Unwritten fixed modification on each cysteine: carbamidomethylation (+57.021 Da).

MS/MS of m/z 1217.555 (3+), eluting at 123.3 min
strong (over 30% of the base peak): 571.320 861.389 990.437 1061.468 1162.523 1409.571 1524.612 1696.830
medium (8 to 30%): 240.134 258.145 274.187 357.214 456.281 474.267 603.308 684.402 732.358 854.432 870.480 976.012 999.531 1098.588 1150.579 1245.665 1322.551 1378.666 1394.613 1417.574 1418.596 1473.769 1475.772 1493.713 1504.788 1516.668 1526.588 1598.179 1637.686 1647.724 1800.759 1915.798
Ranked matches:
  GSLVVTNGGVEHDLDQ(+0.98)IDYIDSCTAEEEEAEVR [low, 45%]
  GSLVVTNGGVEHDLDQIDYIDSCTAEEEEAEVR isolated at M+1 [low, 40%]
  GSLVVTN(+0.98)GGVEHDLDQIDYIDSCTAEEEEAEVR [very low, 10%]
Protein: DISP complex protein LRCH3 (LRCH3, Q96II8)
Assignments (first sequence):
b3-H2O+ 240.134
b3+ 258.145
y2+ 274.187
b4+ 357.214
b5+ 456.281
y4+ 474.267
y5+ 603.308
y6+ 732.358
y7+ 861.389
y8+ 990.437
y9+ 1061.468
b12+ 1150.579
y10+ 1162.523
y11+ 1322.551
y12+ 1409.571
b15+ 1493.713
y13+ 1524.612
y28++ 1598.179
y14+ 1637.686
y29++ 1647.724
y15+ 1800.759
y16+ 1915.798

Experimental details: Derived from Homo sapiens. Conditions of this sample: run type: fraction series; material: cell lysate tryptic digest; method: 2D SCX-RP UHPLC-MS/MS, long gradients; fraction: SCX 20 mM salt step. Protein cleavage by trypsin. Spectra were acquired by HCD fragmentation.